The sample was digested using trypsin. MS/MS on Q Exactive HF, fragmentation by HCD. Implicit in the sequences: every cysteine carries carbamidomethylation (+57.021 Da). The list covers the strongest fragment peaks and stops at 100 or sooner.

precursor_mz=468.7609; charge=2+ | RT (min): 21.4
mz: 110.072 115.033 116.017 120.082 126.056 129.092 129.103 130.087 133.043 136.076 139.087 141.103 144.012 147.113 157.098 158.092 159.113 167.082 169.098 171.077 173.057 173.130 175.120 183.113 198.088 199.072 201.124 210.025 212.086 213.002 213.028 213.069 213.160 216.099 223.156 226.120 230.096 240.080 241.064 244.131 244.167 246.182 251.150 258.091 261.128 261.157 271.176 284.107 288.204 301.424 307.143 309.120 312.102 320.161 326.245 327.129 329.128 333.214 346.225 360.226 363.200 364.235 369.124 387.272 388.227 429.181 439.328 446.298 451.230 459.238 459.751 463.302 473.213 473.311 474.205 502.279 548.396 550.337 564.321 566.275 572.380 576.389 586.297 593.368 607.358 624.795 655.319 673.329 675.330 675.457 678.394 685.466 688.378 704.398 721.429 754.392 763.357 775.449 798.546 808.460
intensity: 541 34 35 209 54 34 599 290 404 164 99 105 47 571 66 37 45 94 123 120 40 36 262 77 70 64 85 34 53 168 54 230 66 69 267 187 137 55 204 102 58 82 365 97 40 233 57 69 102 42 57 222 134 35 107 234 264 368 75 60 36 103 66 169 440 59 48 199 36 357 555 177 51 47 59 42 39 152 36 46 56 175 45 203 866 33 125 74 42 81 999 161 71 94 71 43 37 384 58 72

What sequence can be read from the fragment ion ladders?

From precursor m/z 468.7609 and charge 2+, the neutral mass comes to 935.507 Da.

The y ions, taken from the C-terminus, build up from water plus a proton (19.018):
y1 147.113: +128.095 = K
y2 246.182: +99.069 = V
y3 333.214: +87.032 = S
y4 446.298: +113.084 = L/I
y5 593.368: +147.070 = F
y6 721.429: +128.061 = Q
y7 808.460: +87.031 = S
From the last y ion up to MH+: 128.05 = Q

It matches QSQFISVK, which is 935.508 Da by calculation. Note that the steps do not separate L from I.

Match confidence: high, 99%
Peak assignments: 120.082: immonium F | 129.103: y1-H2O | 130.087: y1-NH3 | 147.113: y1 | 198.088: b2-H2O | 199.072: b2-NH3 | 216.099: b2 | 246.182: y2 | 327.129: b3-NH3 | 333.214: y3 | 446.298: y4 | 473.213: b4-H2O | 586.297: b5-H2O | 593.368: y5 | 673.329: b6-H2O | 704.398: y6-NH3 | 721.429: y6 | 808.460: y7
Further peaks fit a co-eluting peptide: HLIVLVNK, 2+, precursor 468.31. Ions: 251.150: b2 | 261.157: y2 | 360.226: y3 | 364.235: b3 | 463.302: b4 | 473.311: y4 | 572.380: y5 | 576.389: b5 | 675.457: b6 | 685.466: y6 | 798.546: y7